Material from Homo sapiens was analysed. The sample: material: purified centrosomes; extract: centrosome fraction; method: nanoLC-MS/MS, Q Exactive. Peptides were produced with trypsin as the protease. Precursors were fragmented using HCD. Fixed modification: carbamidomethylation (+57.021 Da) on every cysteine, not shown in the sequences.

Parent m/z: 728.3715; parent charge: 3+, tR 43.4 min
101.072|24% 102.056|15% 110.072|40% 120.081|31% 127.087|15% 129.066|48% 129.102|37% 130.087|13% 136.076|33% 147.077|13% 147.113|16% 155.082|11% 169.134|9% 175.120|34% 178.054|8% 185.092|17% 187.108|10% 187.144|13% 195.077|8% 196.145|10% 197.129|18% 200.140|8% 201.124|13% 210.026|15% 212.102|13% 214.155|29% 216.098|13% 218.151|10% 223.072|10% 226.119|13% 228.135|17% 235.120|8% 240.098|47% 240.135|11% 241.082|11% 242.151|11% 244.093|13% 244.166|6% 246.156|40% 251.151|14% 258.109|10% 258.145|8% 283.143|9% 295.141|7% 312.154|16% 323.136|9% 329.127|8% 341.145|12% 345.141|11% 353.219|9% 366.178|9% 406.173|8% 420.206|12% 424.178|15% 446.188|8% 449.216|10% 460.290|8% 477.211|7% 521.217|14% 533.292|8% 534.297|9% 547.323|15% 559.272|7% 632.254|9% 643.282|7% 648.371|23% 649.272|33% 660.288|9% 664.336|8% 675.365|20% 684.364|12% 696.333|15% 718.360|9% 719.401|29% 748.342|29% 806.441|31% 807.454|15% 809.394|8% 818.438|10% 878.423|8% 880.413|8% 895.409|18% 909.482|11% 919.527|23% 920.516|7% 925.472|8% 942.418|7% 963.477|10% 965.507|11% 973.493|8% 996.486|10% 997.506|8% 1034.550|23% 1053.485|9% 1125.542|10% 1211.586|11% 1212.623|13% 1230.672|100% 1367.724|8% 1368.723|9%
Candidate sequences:
  EQTTQDIHPVDLSATSVSVR (prob. 99%)
Chemical formula: C91H151N27O35 | Monoisotopic mass: 2182.0866 Da | Mass error: +2.8 ppm | Explained intensity: 36% | Backbone bonds with an ion: 11 of 19 | Species: Homo sapiens | Measured neutral mass: 2182.093 Da
Fragment ions: 175.120 y(1) +R | 460.290 y(4) +VSV | 547.323 y(5) +S | 648.371 y(6) +T | 719.401 y(7) +A | 806.441 y(8) +S | 919.527 y(9) +L | 1034.550 y(10) +D | 1230.672 y(12) +PV | 1367.724 y(13) +H | 684.364 y(13)++ | 258.109 b(2) +EQ | 675.365 y(13)-H2O++ | 240.098 b(2)-H2O | 241.082 b(2)-NH3 | 341.145 b(3)-H2O | 996.486 b(19)-NH3++ | 102.056 a(1) | 312.154 int(PVD) | 345.141 int(TQD) | 366.178 int(DIH) | 446.188 int(TTQD) | 449.216 int(HPVD) | 101.072 immonium Q | 110.072 immonium H | 1368.723 y(13) iso1